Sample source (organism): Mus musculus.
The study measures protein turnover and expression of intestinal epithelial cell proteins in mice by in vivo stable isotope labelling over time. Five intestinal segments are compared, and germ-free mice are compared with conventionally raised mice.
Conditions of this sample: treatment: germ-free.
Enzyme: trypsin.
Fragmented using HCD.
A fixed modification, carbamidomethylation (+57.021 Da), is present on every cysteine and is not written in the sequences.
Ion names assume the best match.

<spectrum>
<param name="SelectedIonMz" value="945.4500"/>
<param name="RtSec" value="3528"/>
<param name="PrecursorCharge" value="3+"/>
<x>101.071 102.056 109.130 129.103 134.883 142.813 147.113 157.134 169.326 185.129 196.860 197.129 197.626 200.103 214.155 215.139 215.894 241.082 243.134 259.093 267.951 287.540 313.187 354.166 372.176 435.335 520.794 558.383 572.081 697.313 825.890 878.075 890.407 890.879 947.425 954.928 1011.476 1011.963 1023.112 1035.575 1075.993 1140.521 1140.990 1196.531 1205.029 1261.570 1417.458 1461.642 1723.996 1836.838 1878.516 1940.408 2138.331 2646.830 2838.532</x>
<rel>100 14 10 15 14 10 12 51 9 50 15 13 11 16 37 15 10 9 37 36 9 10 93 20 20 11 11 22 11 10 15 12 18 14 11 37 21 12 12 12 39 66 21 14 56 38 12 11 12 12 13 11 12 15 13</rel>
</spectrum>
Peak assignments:
ion	m/z
y1 +K	147.113
y4 +RVR	558.383
y14++	825.890
y15++ +E	890.407
y16++ +E	954.928
y17++ +L	1011.476
y18++ +E	1075.993
y19++ +E	1140.521
y20++ +E	1205.029
y21++ +L	1261.570
b2 +IA	185.129
b3 +Q	313.187
y1-H2O	129.103
y20-NH3++	1196.531
a2	157.134
internal AQ	200.103
internal LE-CO	215.139
internal EE-H2O	241.082
internal LE	243.134
internal EE	259.093
internal LEE-H2O	354.166
internal LEE	372.176
Imm-Q	101.071
Imm-E	102.056
Top hit: IAQLEEELEEEQGNMEAMSDRVRK
Assignment confidence: very likely, 90%
Lower-ranked matches: none
PTMs: none
Calculated monoisotopic mass: 2833.3222 Da
Precursor error: +2.1 ppm
Explained intensity: 67%
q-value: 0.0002
Protein match: Myosin-11 (Myh11, O08638)
Position in protein: 1738-1761